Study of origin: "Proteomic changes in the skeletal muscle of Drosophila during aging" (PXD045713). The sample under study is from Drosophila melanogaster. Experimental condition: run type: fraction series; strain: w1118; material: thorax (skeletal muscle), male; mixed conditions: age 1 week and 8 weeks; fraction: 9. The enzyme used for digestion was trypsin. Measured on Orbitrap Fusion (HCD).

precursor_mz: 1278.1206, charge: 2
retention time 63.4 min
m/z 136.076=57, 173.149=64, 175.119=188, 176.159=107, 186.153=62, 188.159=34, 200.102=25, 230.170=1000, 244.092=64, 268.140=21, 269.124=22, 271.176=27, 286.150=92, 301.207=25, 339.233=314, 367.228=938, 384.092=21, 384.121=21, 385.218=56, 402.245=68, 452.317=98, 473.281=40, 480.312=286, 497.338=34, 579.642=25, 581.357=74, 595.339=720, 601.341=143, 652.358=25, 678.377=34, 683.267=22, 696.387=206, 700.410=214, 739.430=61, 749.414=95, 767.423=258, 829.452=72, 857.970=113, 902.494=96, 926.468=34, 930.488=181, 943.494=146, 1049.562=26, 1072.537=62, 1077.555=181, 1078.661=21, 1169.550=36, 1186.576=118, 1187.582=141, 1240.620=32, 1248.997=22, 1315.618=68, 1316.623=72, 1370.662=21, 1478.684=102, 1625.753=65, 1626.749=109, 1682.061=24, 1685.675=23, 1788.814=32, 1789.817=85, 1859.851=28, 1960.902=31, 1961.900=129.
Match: [TMT6plex]-HIDTAYFYENENEVGAAVQR, almost certain, 99%
Error: -1.0 ppm; Explained intensity: 87%; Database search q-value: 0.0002
Ion assignments:
m/z 136.076=57 "imm Y", 173.149=64 "none", 175.119=188 "y1", 176.159=107 "none", 186.153=62 "none", 188.159=34 "none", 200.102=25 "int. GAA", 230.170=1000 "intact tag", 244.092=64 "int. EN", 268.140=21 "none", 269.124=22 "none", 271.176=27 "none", 286.150=92 "y2-17", 301.207=25 "none", 339.233=314 "a1", 367.228=938 "b1", 384.092=21 "none", 384.121=21 "none", 385.218=56 "y3-17", 402.245=68 "y3", 452.317=98 "a2", 473.281=40 "y4", 480.312=286 "b2", 497.338=34 "none", 579.642=25 "none", 581.357=74 "none", 595.339=720 "b3", 601.341=143 "y6", 652.358=25 "none", 678.377=34 "b4-18", 683.267=22 "none", 696.387=206 "b4", 700.410=214 "y7", 739.430=61 "a5", 749.414=95 "b5-18", 767.423=258 "b5", 829.452=72 "y8", 857.970=113 "none", 902.494=96 "a6", 926.468=34 "y9-17", 930.488=181 "b6", 943.494=146 "y9", 1049.562=26 "a7", 1072.537=62 "y10", 1077.555=181 "b7", 1078.661=21 "none", 1169.550=36 "y11-17", 1186.576=118 "y11", 1187.582=141 "y11 M+1", 1240.620=32 "b8", 1248.997=22 "none", 1315.618=68 "y12", 1316.623=72 "y12 M+1", 1370.662=21 "none", 1478.684=102 "y13", 1625.753=65 "y14", 1626.749=109 "y14 M+1", 1682.061=24 "none", 1685.675=23 "none", 1788.814=32 "y15", 1789.817=85 "none", 1859.851=28 "y16", 1960.902=31 "y17", 1961.900=129 "none".